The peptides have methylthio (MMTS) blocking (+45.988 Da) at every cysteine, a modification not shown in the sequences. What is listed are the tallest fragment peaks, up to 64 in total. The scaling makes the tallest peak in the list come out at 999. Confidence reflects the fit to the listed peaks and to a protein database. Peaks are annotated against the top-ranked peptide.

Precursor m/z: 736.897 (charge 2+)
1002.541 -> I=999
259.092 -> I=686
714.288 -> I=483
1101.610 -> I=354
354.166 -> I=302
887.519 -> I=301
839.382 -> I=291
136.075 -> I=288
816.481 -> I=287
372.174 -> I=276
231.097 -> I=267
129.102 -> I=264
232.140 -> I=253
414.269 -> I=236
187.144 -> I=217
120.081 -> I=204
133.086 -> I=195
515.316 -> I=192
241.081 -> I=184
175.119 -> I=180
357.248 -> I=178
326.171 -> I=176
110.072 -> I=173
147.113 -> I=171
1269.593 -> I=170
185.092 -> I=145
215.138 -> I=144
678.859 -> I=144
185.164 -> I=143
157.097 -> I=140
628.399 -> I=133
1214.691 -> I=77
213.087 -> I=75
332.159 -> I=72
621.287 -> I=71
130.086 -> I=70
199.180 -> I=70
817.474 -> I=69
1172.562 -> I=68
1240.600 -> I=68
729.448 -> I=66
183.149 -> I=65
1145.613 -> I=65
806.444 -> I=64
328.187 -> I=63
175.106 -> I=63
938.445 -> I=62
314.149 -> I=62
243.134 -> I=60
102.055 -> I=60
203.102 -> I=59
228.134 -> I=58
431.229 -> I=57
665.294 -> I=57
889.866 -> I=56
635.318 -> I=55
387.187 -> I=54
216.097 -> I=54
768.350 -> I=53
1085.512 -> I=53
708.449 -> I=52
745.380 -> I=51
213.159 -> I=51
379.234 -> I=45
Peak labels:
* 102.06 = a1+
* 129.10 = y1-H2O+
* 130.09 = y1-NH3+
* 147.11 = y1+
* 185.16 = int. LV-CO
* 187.14 = int. TL-CO
* 213.16 = int. LV
* 215.14 = int. TL
* 231.10 = a2+
* 241.08 = b2-H2O+
* 243.13 = int. EL
* 259.09 = b2+
* 328.19 = int. LVD
* 354.17 = b3-H2O+
* 357.25 = y3+
* 372.17 = b3+
* 414.27 = y4+
* 515.32 = y5+
* 628.40 = y6+
* 729.45 = y7+
* 816.48 = y8+
* 887.52 = y9+
* 1002.54 = y10+
* 1101.61 = y11+
* 1214.69 = y12+
Suggested sequence: EELVDASTLTGPIK
Estimated confidence: 99%
Theoretical neutral mass: 1471.7770 Da
Cleavages seen: 11 of 13
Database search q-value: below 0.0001
Protein: Protein SDA1 (SDA1, P53313)
Residues: 672-685
Protein's organism: Saccharomyces cerevisiae
Residues the ladder does not order: P12-I13

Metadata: This one is from Saccharomyces cerevisiae. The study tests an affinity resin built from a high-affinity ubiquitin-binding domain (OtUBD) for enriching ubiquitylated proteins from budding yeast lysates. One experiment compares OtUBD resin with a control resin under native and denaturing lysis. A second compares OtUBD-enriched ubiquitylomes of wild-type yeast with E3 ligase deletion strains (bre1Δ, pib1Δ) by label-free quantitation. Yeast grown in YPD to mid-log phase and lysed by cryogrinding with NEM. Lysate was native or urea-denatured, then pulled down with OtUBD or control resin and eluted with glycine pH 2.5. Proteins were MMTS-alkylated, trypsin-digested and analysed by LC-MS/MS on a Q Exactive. Conditions of this sample: material: whole cell lysate, affinity pulldown eluate; medium: YPD; time: mid-exponential phase. Digest: trypsin. MS used: Q Exactive.